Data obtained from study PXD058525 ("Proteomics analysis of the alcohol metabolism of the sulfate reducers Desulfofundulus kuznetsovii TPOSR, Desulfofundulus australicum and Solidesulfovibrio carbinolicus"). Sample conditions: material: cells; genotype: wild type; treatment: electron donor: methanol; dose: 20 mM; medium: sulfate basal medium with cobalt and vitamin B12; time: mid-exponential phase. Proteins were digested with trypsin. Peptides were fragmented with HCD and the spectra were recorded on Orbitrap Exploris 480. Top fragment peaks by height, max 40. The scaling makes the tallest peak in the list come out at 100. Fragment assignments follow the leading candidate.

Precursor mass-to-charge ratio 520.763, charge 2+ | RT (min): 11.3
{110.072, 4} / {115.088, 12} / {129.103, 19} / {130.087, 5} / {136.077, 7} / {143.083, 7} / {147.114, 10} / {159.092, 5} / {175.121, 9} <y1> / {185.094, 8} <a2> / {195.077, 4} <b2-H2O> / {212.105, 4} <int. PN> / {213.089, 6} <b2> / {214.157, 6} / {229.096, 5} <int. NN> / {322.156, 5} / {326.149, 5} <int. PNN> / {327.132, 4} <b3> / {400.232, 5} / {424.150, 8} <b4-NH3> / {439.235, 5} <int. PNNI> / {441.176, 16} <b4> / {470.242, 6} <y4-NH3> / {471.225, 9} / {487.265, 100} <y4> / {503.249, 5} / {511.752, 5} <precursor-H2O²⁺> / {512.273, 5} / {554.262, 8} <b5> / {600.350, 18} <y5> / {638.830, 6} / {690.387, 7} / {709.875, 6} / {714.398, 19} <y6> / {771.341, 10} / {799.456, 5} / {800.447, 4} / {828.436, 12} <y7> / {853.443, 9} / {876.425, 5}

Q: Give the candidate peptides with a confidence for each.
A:
  DPNNIPTNR	99%

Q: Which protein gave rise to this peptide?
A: Fe-S oxidoreductase (SAMN02745218_01401, A0A1M4YP39, Desulfofundulus australicus), residues 74 to 82; the same sequence is also encoded elsewhere (other genes: 1).

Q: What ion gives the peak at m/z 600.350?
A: The peak at m/z 600.350 is the ion y5, which here means the last 5 residues (IPTNR), charge 1+.